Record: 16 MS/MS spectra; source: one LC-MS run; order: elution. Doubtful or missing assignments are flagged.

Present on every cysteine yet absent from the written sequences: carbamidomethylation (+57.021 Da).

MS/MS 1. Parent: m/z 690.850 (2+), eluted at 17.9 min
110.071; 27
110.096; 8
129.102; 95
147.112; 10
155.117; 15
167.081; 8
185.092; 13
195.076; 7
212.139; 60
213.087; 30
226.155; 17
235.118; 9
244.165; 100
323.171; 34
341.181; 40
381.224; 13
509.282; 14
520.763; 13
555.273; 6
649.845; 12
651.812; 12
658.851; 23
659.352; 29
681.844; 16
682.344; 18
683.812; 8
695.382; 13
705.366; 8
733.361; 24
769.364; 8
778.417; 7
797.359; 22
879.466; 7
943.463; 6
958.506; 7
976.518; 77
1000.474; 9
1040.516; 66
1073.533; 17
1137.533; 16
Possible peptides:
1) [Delta:H(2)C(2)]-EGKPTM[Oxidation]SVGAHPK - more likely than not
Ion assignments: {"immonium H": 110.071, "y1-H2O": 129.102, "y1": 147.112, "a2": 185.092, "b2-H2O": 195.076, "b2": 213.087, "y2-H2O": 226.155, "internal HP": 235.118, "y2": 244.165, "b3-H2O": 323.171, "b3": 341.181, "y3": 381.224, "y5": 509.282, "y10(2+)": 520.763, "prec-CH4SO(2+)": 658.851, "prec-CH4SO(2+) M+1": 659.352, "prec-H2O(2+)": 681.844, "prec-H2O(2+) M+1": 682.344, "y7": 695.382, "y8-CH4SO": 778.417, "y9-CH4SO": 879.466, "y9": 943.463, "y10-CH4SO": 976.518, "b10": 1000.474, "y10": 1040.516, "b11-CH4SO": 1073.533, "b11": 1137.533}

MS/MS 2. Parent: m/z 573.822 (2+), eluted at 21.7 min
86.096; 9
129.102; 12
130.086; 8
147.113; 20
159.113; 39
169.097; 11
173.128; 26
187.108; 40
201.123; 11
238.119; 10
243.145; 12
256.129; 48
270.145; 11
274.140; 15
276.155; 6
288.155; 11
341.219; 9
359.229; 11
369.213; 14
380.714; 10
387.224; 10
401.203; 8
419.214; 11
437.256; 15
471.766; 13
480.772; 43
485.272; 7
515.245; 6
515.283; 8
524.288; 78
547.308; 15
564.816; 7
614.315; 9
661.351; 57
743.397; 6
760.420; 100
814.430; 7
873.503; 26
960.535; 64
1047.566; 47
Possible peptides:
1) VSSIVNKE[Methyl]EK - highly likely
2) VSSIVNKEE[Methyl]K - less likely
Localization is not certain.
Residues the ladder does not order: none
Ion assignments, assuming the first: {"immonium L/I": 86.096, "y1-H2O": 129.102, "y1-NH3": 130.086, "y1": 147.113, "a2": 159.113, "b2-H2O": 169.097, "internal SI-CO": 173.128, "b2": 187.108, "internal SI": 201.123, "internal NK": 243.145, "b3-H2O": 256.129, "internal SSI-H2O": 270.145, "b3": 274.140, "y2": 276.155, "internal SSI": 288.155, "a4": 359.229, "b4-H2O": 369.213, "y6(2+)": 380.714, "b4": 387.224, "y3-H2O": 401.203, "y3": 419.214, "y7(2+)": 437.256, "y8-H2O(2+)": 471.766, "y8(2+)": 480.772, "internal VNKE[Methyl]": 485.272, "internal NKE[Methyl]E": 515.245, "y9-H2O(2+)": 515.283, "y9(2+)": 524.288, "y4": 547.308, "prec-H2O(2+)": 564.816, "y5": 661.351, "y6-NH3": 743.397, "y6": 760.420, "y7": 873.503, "y8": 960.535, "y9": 1047.566}

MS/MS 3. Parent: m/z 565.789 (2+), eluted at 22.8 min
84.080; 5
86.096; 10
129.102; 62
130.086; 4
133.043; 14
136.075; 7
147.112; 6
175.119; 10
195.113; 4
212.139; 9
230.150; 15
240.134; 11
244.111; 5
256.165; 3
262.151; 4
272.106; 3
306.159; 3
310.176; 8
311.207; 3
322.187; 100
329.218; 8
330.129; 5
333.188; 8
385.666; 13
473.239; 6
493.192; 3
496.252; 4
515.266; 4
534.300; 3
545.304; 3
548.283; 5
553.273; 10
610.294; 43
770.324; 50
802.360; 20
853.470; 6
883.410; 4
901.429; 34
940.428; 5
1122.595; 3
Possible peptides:
1) TKVGEE[Methyl]YYK - about even
2) TKVGE[Methyl]EYYK - about even
Localization is not certain.
Ion assignments, assuming the first: {"immonium K-NH3": 84.080, "y1-H2O": 129.102, "y1-NH3": 130.086, "immonium Y": 136.075, "y1": 147.112, "b2-H2O": 212.139, "b2": 230.150, "y2": 310.176, "b3-H2O": 311.207, "b3": 329.218, "internal GEE[Methyl]": 330.129, "y3": 473.239, "internal GEE[Methyl]Y": 493.192, "y8(2+)": 515.266, "y6": 802.360, "y7-H2O": 883.410, "y7": 901.429}

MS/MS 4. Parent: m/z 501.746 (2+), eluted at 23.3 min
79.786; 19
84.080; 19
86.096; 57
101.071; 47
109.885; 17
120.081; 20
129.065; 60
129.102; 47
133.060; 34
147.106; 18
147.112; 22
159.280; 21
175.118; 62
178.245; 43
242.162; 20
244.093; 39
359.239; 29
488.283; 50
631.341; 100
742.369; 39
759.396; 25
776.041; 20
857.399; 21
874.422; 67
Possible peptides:
1) GADQE[Methyl]EAIR - highly likely
Residues the ladder does not order: G1-A2, A7-I8
Ion assignments: {"immonium L/I": 86.096, "a2": 101.071, "b2": 129.065, "y1": 175.118, "b3": 244.093, "y3": 359.239, "y4": 488.283, "y5": 631.341, "y6-NH3": 742.369, "y6": 759.396, "y7-NH3": 857.399, "y7": 874.422}

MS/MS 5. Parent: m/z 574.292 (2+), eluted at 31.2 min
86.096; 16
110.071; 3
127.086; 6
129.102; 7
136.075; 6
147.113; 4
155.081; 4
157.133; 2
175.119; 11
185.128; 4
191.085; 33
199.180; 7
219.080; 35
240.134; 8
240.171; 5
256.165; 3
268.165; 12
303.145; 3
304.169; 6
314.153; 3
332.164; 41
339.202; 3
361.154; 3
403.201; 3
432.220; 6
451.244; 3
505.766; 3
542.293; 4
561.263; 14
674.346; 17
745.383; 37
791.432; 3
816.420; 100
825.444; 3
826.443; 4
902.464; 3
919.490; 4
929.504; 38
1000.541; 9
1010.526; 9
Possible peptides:
1) M[Oxidation]AIAALENE[Methyl]R - highly likely
Residues the ladder does not order: N8-E9
Ion assignments: {"immonium L/I": 86.096, "b2-CH4SO": 155.081, "internal AI-CO": 157.133, "y1": 175.119, "internal AI": 185.128, "a2": 191.085, "b2": 219.080, "internal AIA": 256.165, "b3-CH4SO": 268.165, "a3": 304.169, "b3-H2O": 314.153, "b3": 332.164, "b4-CH4SO": 339.202, "b4": 403.201, "y3": 432.220, "prec-CH4SO(2+)": 542.293, "y4": 561.263, "y5": 674.346, "y6": 745.383, "y7": 816.420, "y8": 929.504, "y9": 1000.541}

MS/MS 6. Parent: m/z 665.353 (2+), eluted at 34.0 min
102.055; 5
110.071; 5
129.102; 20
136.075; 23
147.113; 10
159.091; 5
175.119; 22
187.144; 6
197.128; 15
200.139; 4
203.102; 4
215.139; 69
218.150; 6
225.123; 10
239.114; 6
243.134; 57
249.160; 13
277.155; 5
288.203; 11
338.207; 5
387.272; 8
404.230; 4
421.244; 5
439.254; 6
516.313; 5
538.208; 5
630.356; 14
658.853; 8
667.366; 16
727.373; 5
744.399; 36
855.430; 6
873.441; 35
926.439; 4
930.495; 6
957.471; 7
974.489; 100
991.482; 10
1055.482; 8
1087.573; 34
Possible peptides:
1) ELITENNEVLR - almost certain
Residues the ladder does not order: E1-L2
Ion assignments: {"a1": 102.055, "y1": 175.119, "a2": 215.139, "b2-H2O": 225.123, "b2": 243.134, "y2": 288.203, "b3-H2O": 338.207, "y3": 387.272, "b4-H2O": 439.254, "y4": 516.313, "y5": 630.356, "y6-NH3": 727.373, "y6": 744.399, "y7-H2O": 855.430, "y7": 873.441, "y8-NH3": 957.471, "y8": 974.489, "y9": 1087.573}

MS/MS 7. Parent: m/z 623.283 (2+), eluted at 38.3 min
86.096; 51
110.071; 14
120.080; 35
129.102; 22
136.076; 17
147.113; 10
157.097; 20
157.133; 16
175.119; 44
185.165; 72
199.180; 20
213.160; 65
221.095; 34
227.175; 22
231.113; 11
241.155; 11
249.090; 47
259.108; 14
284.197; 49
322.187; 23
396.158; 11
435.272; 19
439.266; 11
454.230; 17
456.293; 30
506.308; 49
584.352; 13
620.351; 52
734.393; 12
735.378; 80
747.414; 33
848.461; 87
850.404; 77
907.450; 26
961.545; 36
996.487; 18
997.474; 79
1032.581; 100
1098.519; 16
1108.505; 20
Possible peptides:
1) M[Oxidation]TFDN[Deamidated]NALFR - highly likely
Residues the ladder does not order: none
Ion assignments: {"immonium L/I": 86.096, "immonium F": 120.080, "y1": 175.119, "a2": 221.095, "b2": 249.090, "y2": 322.187, "b3": 396.158, "y3": 435.272, "y4": 506.308, "y5": 620.351, "y6": 735.378, "y7": 850.404, "y8": 997.474, "y9": 1098.519}

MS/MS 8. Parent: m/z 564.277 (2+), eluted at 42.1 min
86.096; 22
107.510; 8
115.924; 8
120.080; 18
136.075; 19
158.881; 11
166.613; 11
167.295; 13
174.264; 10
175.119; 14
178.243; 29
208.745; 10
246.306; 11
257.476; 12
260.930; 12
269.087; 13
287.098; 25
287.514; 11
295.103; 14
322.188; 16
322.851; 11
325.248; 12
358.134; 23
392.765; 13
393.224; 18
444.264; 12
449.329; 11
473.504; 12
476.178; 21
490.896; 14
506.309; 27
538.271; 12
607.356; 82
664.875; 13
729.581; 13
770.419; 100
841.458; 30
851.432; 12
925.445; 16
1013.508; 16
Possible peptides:
1) N[Deamidated]GNAYTLAFR - more likely than not
2) NGN[Deamidated]AYTLAFR - less likely
Localization is not certain.
Ion assignments, assuming the first: {"immonium L/I": 86.096, "immonium F": 120.080, "immonium Y": 136.075, "y1": 175.119, "b3-H2O": 269.087, "b3": 287.098, "y2": 322.188, "b4": 358.134, "y3": 393.224, "y4": 506.309, "y5": 607.356, "y6": 770.419, "y7": 841.458}

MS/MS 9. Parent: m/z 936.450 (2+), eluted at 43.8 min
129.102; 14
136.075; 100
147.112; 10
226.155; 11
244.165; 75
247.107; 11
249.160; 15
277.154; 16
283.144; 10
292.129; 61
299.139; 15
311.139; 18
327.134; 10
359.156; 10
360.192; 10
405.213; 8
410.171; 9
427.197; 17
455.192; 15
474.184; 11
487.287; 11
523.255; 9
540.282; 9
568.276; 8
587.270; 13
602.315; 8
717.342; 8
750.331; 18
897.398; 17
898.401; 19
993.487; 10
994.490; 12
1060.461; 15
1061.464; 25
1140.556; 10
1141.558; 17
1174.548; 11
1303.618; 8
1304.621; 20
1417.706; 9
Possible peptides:
1) GAYYLYFYIDN[Deamidated]KDPK with an M+1 precursor - more likely than not
Ion assignments: {"y1-H2O": 129.102, "immonium Y": 136.075, "y1": 147.112, "y2-H2O": 226.155, "y2": 244.165, "internal YL-CO": 249.160, "internal YL": 277.154, "internal YF-CO": 283.144, "b3": 292.129, "internal YY-CO": 299.139, "internal YF": 311.139, "internal YY": 327.134, "internal DN[Deamidated]K": 359.156, "a4": 427.197, "b4": 455.192, "internal DN[Deamidated]KD": 474.184, "y4": 487.287, "a5": 540.282, "b5": 568.276, "y5": 602.315, "y6": 717.342, "y8": 993.487, "y8 M+1": 994.490, "y9": 1140.556, "y9 M+1": 1141.558, "y10": 1303.618, "y10 M+1": 1304.621}

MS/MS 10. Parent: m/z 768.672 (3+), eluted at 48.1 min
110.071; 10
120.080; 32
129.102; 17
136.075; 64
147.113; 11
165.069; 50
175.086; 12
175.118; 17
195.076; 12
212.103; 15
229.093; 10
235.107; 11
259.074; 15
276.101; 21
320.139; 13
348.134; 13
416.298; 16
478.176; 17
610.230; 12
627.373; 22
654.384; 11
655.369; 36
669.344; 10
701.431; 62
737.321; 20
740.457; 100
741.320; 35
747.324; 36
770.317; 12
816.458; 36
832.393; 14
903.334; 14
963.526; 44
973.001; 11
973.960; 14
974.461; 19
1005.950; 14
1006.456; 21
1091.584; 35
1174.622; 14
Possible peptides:
1) M[Dioxidation]QWYFDYM[Oxidation]GAFDGLDRLK - about even
2) MQW[Dioxidation]YFDYM[Oxidation]GAFDGLDRLK - less likely
Localization is not certain.
Ion assignments, assuming the first: {"immonium F": 120.080, "y1-H2O": 129.102, "immonium Y": 136.075, "y1": 147.113, "internal M[Oxidation]GA": 276.101, "y3": 416.298, "b3": 478.176, "y6": 701.431, "y7": 816.458, "y14(2+)": 832.393, "b6": 903.334, "y8": 963.526, "y10": 1091.584, "y11-CH4SO": 1174.622}

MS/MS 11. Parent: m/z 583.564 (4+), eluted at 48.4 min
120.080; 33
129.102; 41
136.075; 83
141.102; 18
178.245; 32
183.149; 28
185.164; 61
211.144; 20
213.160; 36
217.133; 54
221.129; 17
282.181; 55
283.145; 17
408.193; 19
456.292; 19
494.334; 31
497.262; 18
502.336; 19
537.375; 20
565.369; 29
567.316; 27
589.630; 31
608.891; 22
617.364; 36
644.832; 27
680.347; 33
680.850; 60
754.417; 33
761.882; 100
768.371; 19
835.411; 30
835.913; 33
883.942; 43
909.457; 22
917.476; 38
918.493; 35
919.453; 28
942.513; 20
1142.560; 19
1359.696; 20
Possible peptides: no reliable match

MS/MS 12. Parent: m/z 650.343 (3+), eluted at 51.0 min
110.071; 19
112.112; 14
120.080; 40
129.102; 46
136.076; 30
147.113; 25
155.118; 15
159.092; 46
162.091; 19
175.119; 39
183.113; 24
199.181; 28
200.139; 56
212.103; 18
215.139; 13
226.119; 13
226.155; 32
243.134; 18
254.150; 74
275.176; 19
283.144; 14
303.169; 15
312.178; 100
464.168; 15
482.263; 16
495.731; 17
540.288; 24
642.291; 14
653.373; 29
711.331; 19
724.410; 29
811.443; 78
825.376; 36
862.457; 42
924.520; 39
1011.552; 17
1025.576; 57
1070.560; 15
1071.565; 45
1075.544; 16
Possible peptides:
1) [Delta:H(2)C(2)]-INIDNDNVTLSAIIDHR - highly likely
Residues the ladder does not order: I1-N2, I3-D4, N5-D6, I14-D15
Ion assignments: {"immonium H": 110.071, "a1": 112.112, "y1": 175.119, "internal TL": 215.139, "a2": 226.155, "b2": 254.150, "y2": 312.178, "b4": 482.263, "y4": 540.288, "y5": 653.373, "b6": 711.331, "y6": 724.410, "y7": 811.443, "b7": 825.376, "y8": 924.520, "y9": 1025.576}

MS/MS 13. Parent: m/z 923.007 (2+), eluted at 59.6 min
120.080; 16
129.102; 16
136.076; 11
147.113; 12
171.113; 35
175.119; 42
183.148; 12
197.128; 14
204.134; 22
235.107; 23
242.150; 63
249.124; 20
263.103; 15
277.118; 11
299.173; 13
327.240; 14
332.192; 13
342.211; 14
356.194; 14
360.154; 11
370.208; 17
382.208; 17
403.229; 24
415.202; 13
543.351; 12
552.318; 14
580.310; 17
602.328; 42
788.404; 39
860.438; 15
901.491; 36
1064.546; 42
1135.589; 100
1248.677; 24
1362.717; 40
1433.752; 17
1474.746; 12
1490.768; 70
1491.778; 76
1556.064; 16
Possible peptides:
1) GLAIGANIAYLWGNLE[Methyl]R - highly likely
Residues the ladder does not order: G1-L2, G13-E16
Ion assignments: {"immonium Y": 136.076, "b2": 171.113, "y1": 175.119, "internal AY": 235.107, "b3": 242.150, "internal ANI": 299.173, "internal IGAN": 356.194, "internal ANIA": 370.208, "b7-NH3": 580.310, "y5": 602.328, "y6": 788.404, "y7": 901.491, "y8": 1064.546, "y9": 1135.589, "y10": 1248.677, "y11": 1362.717, "y12": 1433.752, "y13": 1490.768, "y13 M+1": 1491.778}

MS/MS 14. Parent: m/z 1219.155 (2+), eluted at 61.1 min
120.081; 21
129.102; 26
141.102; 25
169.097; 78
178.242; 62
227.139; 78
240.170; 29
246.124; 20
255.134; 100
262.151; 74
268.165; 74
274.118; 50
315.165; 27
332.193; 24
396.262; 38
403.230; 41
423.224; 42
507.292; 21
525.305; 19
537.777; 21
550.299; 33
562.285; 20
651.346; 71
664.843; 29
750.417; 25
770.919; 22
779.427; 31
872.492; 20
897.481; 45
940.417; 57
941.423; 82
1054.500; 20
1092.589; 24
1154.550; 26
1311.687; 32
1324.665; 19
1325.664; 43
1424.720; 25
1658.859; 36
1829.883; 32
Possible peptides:
1) [Delta:H(2)C(2)]-EVPAVKEFTVSDLVFVTFAQGK - highly likely
Residues the ladder does not order: E1-V2, P3-A4, V5-E7, F8-V10, S11-D12, L13-V14, Q20-K22
Ion assignments: {"immonium F": 120.081, "y1-H2O": 129.102, "internal PA-CO": 141.102, "internal PA": 169.097, "a2": 227.139, "b2": 255.134, "internal VPA": 268.165, "y3-NH3": 315.165, "y3": 332.193, "internal PAVK": 396.262, "y4": 403.230, "b4": 423.224, "internal PAVKE": 525.305, "y5": 550.299, "y6": 651.346, "b12(2+)": 664.843, "y7": 750.417, "b14(2+)": 770.919, "b7": 779.427, "y8": 897.481, "y12": 1311.687, "b13-NH3": 1424.720, "y15": 1658.859}

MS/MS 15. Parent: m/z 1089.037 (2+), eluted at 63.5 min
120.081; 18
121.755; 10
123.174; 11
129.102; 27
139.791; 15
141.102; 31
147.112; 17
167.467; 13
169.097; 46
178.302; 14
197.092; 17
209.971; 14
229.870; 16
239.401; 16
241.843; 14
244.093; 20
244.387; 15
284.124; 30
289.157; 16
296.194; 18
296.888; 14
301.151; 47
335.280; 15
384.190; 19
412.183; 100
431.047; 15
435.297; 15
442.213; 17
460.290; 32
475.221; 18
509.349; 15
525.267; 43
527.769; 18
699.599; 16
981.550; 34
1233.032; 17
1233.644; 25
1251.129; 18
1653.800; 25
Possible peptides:
1) [Delta:H(2)C(2)]-AADQLFDDFFFNFIANKK - about even
Ion assignments: {"immonium F": 120.081, "y1-H2O": 129.102, "a2": 141.102, "y1": 147.112, "b2": 169.097, "internal DQ": 244.093, "b3": 284.124, "a4": 384.190, "b4": 412.183, "internal FFF": 442.213, "y4": 460.290, "b5": 525.267, "y8": 981.550}

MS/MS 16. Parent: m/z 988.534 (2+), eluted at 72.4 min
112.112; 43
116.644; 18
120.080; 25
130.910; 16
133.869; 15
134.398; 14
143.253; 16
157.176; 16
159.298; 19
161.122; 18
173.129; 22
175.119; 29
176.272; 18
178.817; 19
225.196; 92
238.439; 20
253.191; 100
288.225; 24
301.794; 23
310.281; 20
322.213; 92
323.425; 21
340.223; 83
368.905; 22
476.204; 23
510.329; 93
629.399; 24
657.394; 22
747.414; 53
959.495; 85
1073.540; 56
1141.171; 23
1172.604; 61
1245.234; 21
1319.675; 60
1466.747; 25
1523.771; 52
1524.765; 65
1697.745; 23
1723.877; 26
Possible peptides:
1) [Delta:H(2)C(2)]-LLSIGFFVNPDTATLWR - highly likely
Residues the ladder does not order: L1-L2, P10-D11, T12-W16
Ion assignments: {"a1": 112.112, "immonium F": 120.080, "y1": 175.119, "a2": 225.196, "b2": 253.191, "b3-H2O": 322.213, "b3": 340.223, "b5": 510.329, "a6": 629.399, "b6": 657.394, "y6": 747.414, "y8": 959.495, "y9": 1073.540, "y10": 1172.604, "y11": 1319.675, "y12": 1466.747, "y13": 1523.771, "y13 M+1": 1524.765, "y15": 1723.877}

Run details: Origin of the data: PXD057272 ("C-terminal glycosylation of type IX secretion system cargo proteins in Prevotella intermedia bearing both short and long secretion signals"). Derived from Prevotella intermedia ATCC 25611 = DSM 20706. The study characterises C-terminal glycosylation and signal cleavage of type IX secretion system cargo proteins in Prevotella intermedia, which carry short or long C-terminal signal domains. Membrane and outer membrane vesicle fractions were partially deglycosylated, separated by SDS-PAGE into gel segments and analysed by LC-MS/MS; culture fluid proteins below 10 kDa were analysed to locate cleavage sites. Conditions of this sample: strain: ATCC 25611; medium: brain-heart infusion and tryptic soy broth with hemin, vitamin K and cysteine; time: 24 h growth. Cleaved with trypsin. The measurements were made on Orbitrap Fusion Lumos.